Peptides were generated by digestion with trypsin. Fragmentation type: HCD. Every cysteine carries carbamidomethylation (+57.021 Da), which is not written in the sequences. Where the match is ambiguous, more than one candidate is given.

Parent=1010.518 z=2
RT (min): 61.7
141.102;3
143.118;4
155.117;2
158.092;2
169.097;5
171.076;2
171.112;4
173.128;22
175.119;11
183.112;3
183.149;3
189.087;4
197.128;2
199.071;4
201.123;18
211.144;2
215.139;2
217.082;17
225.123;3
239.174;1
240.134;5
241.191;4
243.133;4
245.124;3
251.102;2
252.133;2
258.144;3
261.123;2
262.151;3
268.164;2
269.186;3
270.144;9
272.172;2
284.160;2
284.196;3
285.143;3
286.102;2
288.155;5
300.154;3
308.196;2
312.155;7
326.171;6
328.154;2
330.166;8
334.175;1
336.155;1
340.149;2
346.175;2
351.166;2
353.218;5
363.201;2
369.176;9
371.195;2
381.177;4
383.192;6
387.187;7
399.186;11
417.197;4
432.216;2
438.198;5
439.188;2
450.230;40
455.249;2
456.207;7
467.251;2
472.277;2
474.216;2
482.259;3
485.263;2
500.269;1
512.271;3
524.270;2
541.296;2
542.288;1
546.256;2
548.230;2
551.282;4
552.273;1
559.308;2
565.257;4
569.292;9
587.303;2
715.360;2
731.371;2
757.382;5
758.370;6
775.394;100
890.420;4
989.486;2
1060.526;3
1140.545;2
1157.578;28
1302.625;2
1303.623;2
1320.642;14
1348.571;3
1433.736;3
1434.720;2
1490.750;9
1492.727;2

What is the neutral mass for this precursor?
2019.021 Da, obtained as 2 × (m/z − 1.00728).

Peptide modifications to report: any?
No reportable modification.

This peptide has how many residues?
Its length is 19 residues.

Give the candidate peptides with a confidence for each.
1) SISELGIYPAVDPLDSTSR, firm

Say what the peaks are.
y7 at 775.39; y4 at 450.23; y11 at 1157.58; a2 at 173.13; b2 at 201.12; internal SE at 217.08; y12 at 1320.64; b4-H2O at 399.19; y1 at 175.12; y14 at 1490.75; b3-H2O at 270.14; b6-H2O at 569.29; internal ISE at 330.17; internal SELG at 387.19; internal VDP at 312.16; internal PAVD at 383.19; y7-NH3 at 758.37; internal DPL at 326.17; b3 at 288.16; internal PA at 169.10; y7-H2O at 757.38; y8 at 890.42; internal SE-H2O at 199.07; internal LG at 171.11; y5 at 565.26; internal LG-CO at 143.12; internal EL at 243.13; internal ST at 189.09; b4 at 417.20; y2 at 262.15; y2-NH3 at 245.12; b5-H2O at 512.27; internal EL-H2O at 225.12; y10 at 1060.53; internal PL-CO at 183.15; y13 at 1433.74; internal ELG at 300.15; internal LGI at 284.20; b2-H2O at 183.11; internal PA-CO at 141.10; internal EL-CO at 215.14; b6 at 587.30; internal PAV at 268.16; internal ST-H2O at 171.08; y5-NH3 at 548.23; y1-NH3 at 158.09; y11-NH3 at 1140.55; internal PL at 211.14; y4-H2O at 432.22; y3 at 363.20; y3-NH3 at 346.18; a6 at 559.31; y12-NH3 at 1303.62; internal YP at 261.12; y9 at 989.49; y12-H2O at 1302.63; internal GIY at 334.18

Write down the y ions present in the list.
y1, y2, y3, y4, y5, y7, y8, y9, y10, y11, y12, y13 and y14.